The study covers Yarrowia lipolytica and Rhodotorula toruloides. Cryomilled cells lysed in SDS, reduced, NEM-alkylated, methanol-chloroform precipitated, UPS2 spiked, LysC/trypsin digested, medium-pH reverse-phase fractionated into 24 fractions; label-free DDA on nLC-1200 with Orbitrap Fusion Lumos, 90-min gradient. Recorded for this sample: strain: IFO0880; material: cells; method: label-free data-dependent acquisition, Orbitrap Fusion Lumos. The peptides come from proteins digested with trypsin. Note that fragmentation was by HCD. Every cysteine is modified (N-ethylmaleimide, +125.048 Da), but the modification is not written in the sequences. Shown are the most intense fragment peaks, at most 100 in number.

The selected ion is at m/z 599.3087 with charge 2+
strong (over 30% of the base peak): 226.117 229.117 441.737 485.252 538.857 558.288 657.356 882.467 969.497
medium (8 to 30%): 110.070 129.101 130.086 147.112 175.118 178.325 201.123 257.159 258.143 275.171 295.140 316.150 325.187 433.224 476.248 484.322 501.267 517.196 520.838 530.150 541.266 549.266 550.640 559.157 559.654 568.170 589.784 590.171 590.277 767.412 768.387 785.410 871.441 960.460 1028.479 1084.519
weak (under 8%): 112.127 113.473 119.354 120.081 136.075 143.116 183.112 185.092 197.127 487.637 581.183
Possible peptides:
1. LDSPQVGPEQK [99%]
PTMs: none; Chemical formula: C51H84N14O19; Calculated mass: 1196.6037 Da; Share of listed intensity explained: 67%; Cleavages seen: 9 of 10; Precursor neutral mass: 1196.603 Da; Order taken from the database: P8-E9
Assigned peaks:
y1-H2O	129.101
y1-NH3	130.086
y1	147.112
internal SP	185.092
a2	201.123
internal PQ	226.117
b2	229.117
y2-H2O	257.159
y2-NH3	258.143
y2	275.171
b3	316.150
internal PQV	325.187
y8-NH3++	433.224
y8++	441.737
y9-H2O++	476.248
y9++	485.252
y4	501.267
b5	541.266
y5	558.288
y6	657.356
y7-NH3	768.387
y7	785.410
y8	882.467
y9	969.497
y10	1084.519